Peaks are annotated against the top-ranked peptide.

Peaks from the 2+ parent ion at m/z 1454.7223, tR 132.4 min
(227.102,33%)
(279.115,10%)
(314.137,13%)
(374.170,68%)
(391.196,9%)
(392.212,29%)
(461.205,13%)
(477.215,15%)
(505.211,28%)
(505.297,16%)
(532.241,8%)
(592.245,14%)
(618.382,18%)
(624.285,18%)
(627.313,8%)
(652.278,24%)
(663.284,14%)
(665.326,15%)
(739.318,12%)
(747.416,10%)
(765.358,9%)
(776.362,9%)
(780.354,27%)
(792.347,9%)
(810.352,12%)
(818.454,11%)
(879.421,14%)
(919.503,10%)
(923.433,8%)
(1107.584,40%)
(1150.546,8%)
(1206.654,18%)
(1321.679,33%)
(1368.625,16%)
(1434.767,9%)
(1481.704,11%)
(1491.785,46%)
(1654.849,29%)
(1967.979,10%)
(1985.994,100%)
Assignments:
- 1985.99: y19
- 374.17: int(PEF)
- 1491.79: y15
- 1107.58: y11
- 227.10: int(PE)
- 1321.68: y13
- 392.21: y4
- 1654.85: y16
- 505.21: int(PEFM)
- 652.28: int(PEFMF)
- 1206.65: y12
- 618.38: y6
- 505.30: y5
- 665.33: int(PSFYGI)
- 461.21: int(SPEF)
- 818.45: y8
- 919.50: y9
- 747.42: y7
- 1967.98: y19-H2O
- 279.12: int(FM)
- 776.36: b7
- 1434.77: y14
- 923.43: b8
- 627.31: b6-H2O
Suggested sequence: IASPEFMFPSFYGIDVSTTAELISASK
Confidence in the match: near certain
Other contenders: none close
Mods: none; Calculated mass: 2907.4252 Da; Share of listed intensity explained: 74%; Bond coverage: 14 of 26; Protein: Amidophosphoribosyltransferase (purF, P65831); Measured neutral mass: 2907.430 Da

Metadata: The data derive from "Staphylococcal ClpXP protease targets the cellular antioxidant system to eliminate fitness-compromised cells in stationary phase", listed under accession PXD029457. The biological material was derived from Staphylococcus aureus. The proteins were cleaved with trypsin. Measured on Orbitrap Fusion Lumos.